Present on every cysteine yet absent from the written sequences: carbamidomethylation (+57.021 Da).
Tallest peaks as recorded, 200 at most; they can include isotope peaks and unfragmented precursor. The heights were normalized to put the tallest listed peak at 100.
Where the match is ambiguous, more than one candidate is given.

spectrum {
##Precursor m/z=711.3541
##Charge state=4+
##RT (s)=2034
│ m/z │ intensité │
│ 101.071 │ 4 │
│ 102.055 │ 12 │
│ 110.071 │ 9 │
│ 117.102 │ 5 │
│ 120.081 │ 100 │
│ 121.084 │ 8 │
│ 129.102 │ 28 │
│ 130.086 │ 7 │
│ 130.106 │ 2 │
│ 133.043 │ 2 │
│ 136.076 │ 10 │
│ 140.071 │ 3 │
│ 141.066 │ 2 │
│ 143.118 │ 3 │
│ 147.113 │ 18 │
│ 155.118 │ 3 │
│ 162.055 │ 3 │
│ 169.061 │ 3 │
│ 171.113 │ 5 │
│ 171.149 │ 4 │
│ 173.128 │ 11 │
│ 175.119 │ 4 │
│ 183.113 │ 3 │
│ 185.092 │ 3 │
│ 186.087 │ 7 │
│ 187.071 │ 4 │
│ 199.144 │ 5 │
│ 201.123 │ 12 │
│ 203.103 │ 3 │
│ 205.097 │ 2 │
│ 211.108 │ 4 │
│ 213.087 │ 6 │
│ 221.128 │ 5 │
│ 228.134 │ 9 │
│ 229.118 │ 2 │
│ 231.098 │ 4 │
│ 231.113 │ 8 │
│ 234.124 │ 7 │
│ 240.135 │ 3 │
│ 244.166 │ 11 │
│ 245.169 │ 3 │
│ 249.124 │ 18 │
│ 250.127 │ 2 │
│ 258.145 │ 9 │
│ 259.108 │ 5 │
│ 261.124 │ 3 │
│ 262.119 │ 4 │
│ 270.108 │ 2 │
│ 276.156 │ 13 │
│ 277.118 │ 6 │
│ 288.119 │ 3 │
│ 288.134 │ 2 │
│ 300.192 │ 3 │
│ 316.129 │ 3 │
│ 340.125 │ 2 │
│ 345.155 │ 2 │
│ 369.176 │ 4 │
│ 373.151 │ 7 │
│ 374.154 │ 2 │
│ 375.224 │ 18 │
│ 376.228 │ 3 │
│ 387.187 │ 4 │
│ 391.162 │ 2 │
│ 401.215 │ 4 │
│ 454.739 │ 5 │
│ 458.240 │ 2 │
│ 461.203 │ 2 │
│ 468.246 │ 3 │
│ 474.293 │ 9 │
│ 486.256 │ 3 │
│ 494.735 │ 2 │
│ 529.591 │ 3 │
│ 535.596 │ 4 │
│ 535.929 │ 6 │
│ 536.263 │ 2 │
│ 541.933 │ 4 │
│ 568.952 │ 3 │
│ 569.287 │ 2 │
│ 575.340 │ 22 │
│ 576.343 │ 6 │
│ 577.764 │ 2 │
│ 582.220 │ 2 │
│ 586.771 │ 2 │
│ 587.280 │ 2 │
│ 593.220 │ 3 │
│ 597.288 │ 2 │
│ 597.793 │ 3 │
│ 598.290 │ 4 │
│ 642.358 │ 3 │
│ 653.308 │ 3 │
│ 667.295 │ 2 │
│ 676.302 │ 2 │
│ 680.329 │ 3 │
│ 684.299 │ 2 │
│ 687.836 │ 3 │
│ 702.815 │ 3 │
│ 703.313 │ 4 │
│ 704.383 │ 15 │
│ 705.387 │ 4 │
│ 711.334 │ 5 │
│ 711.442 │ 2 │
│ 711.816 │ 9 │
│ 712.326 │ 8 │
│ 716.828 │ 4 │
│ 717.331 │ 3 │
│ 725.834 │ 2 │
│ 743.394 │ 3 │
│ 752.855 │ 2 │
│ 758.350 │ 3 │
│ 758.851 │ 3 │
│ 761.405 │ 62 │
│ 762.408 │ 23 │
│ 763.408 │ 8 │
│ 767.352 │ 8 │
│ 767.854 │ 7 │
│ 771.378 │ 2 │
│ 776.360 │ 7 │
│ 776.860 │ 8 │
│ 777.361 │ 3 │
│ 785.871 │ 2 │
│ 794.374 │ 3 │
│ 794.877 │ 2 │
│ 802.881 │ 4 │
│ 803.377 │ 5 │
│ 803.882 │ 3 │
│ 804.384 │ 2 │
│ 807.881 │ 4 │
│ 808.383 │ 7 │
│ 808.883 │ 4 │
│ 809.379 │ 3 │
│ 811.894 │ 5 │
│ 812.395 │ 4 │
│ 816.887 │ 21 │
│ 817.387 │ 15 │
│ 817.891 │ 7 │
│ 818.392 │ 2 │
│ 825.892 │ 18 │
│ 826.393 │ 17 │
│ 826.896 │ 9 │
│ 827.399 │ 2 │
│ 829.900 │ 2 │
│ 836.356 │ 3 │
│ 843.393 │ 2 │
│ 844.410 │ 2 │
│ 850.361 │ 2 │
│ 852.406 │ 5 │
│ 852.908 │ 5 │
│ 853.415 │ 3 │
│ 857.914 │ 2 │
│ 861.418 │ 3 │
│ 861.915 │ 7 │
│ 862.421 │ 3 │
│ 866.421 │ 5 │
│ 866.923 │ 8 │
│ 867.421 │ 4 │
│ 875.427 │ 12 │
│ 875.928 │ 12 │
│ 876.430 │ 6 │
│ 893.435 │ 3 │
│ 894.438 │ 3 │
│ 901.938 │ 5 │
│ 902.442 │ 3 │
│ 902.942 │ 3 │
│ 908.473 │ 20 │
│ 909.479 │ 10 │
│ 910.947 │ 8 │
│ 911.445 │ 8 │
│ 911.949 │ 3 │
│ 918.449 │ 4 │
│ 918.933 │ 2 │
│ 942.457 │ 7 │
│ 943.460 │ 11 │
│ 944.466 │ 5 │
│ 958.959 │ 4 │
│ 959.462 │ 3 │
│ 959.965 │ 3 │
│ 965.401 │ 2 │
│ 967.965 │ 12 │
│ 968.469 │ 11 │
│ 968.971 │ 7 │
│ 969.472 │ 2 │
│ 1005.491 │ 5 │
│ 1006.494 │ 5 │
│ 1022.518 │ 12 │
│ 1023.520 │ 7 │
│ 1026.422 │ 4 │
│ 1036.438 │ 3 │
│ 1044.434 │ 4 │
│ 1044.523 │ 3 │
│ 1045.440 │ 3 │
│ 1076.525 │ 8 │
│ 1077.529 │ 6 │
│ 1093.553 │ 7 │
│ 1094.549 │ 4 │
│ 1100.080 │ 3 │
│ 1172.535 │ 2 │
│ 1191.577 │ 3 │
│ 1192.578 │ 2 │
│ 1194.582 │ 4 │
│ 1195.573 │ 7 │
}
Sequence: EFNSDKEGH(ox)KYVTVVANFGETVVEK [50%]
Precursor neutral mass: 2841.387 Da
Assignments:
- imm(F), 120.081
- y7, 761.405
- y1-H2O, 129.102
- y7 13C, 762.408
- y5, 575.340
- b14-H2O(2+), 816.887
- y8, 908.473
- y3, 375.224
- a2, 249.124
- b14(2+), 825.892
- y1, 147.113
- b14(2+) 13C, 826.393
- y6, 704.383
- b14-H2O(2+) 13C, 817.387
- y2, 276.156
- b15(2+) 13C, 875.928
- a1, 102.055
- b17(2+), 967.965
- b15(2+), 875.427
- internal VT, 201.123
- y9, 1022.518
- internal VT-CO, 173.128
- b17(2+) 13C, 968.469
- imm(Y), 136.076
- y8 13C, 909.479
- y4, 474.293
- y2-H2O, 258.145
- imm(H), 110.071
- b14(2+) 13C2, 826.896
- b16(2+) 13C, 911.445
- b16(2+), 910.947
- y7 13C2, 763.408
- b13-H2O(2+), 767.352
- b15-H2O(2+) 13C, 866.923
- b13(2+) 13C, 776.860
- imm(F) 13C, 121.084
- y10-NH3, 1076.525
- y10, 1093.553
- y1-NH3, 130.086
- b14-H2O(2+) 13C2, 817.891
- internal FN-CO, 234.124
- b13-H2O(2+) 13C, 767.854
- b3-H2O, 373.151
- b13(2+), 776.360
- y9 13C, 1023.520
- b17(2+) 13C2, 968.971
- internal AN, 186.087
- y5 13C, 576.343
- b2, 277.118
- b15(2+) 13C2, 876.430
- y10-NH3 13C, 1077.529
- internal ET-H2O, 213.087
- b16-H2O(2+), 901.938
- b15-H2O(2+), 866.421
- internal VA, 171.113
- internal VV, 199.144
- y8(2+), 454.739
- b2-H2O, 259.108
- y9-NH3, 1005.491
- y9-NH3 13C, 1006.494
- internal ET, 231.098
- y6 13C, 705.387
- y10 13C, 1094.549
- b15-H2O(2+) 13C2, 867.421
- b12-H2O(2+), 716.828
- internal FN, 262.119
- internal GETV, 387.187
- internal VE-H2O, 211.108
- internal EG, 187.071
- internal VV-CO, 171.149
- b17-H2O(2+), 958.959
- b16(2+) 13C2, 911.949
- b17-H2O(2+) 13C, 959.462
- b13(2+) 13C2, 777.361
- b12-H2O(2+) 13C, 717.331
- b16-H2O(2+) 13C, 902.442
- internal VT-H2O, 183.113
- internal EG-H2O, 169.061
- internal VTV, 300.192
- internal VA-CO, 143.118
- b17-H2O(2+) 13C2, 959.965
- internal ET-CO, 203.103
- b5, 593.220
- internal GET, 288.119
- y7-H2O, 743.394
- y3 13C, 376.228
- b16-H2O(2+) 13C2, 902.942
- internal EGH(ox), 340.125
- b12(2+), 725.834
- b7, 850.361
- b14-H2O(2+) 13C3, 818.392
- a2 13C, 250.127
- b17(2+) 13C3, 969.472
- b11(2+), 676.302
- b14(2+) 13C3, 827.399
- internal VE, 229.118
- b3, 391.162
- y1-H2O 13C, 130.106
- b3-H2O 13C, 374.154
- b11-H2O(2+), 667.295
- internal FG, 205.097
- internal GET-H2O, 270.108

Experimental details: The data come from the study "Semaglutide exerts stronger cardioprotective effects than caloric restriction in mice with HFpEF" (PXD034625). The sample derives from Mus musculus. The sample: material: blood plasma. Digestion protease: trypsin. Frag. method: HCD.